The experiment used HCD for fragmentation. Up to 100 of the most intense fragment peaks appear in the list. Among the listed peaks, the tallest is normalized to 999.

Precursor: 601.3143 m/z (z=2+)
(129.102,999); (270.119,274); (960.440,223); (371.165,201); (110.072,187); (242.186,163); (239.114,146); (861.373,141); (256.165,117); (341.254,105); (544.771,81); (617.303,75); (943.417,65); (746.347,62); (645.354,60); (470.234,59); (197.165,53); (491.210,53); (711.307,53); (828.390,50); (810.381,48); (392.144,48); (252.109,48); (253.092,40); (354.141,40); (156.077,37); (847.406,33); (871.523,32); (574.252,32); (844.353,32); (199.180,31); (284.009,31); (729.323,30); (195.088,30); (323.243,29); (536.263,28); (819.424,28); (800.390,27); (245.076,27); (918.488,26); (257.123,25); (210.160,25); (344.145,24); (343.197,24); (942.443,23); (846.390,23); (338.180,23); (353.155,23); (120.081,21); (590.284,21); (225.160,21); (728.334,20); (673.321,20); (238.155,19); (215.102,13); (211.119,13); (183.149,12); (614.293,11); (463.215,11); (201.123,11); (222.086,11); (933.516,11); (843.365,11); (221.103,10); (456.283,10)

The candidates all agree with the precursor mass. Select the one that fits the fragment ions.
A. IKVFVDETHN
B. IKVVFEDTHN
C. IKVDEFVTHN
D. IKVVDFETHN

C

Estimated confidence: 0.99
Fragment matches:
m/z 270.119: y2
m/z 960.440: y8
m/z 371.165: y3
m/z 110.072: imm H
m/z 242.186: b2
m/z 239.114: int(TH)
m/z 861.373: y7
m/z 341.254: b3
m/z 544.771: y9++
m/z 617.303: y5
m/z 943.417: y8-NH3
m/z 746.347: y6
m/z 470.234: y4
m/z 491.210: int(VDEF)
m/z 392.144: int(DEF)
m/z 252.109: y2-H2O
m/z 253.092: y2-NH3
m/z 354.141: y3-NH3
m/z 844.353: y7-NH3
m/z 729.323: y6-NH3
m/z 323.243: b3-H2O
m/z 536.263: y9-NH3++
m/z 245.076: int(DE)
m/z 344.145: int(VDE)
m/z 343.197: int(KVD)
m/z 338.180: int(VTH)
m/z 353.155: y3-H2O
m/z 120.081: imm F
m/z 225.160: b2-NH3
m/z 728.334: y6-H2O
m/z 215.102: int(VD)
m/z 211.119: int(TH-CO)
m/z 201.123: int(VT)
m/z 843.365: y7-H2O
m/z 221.103: int(TH-H2O)
m/z 456.283: b4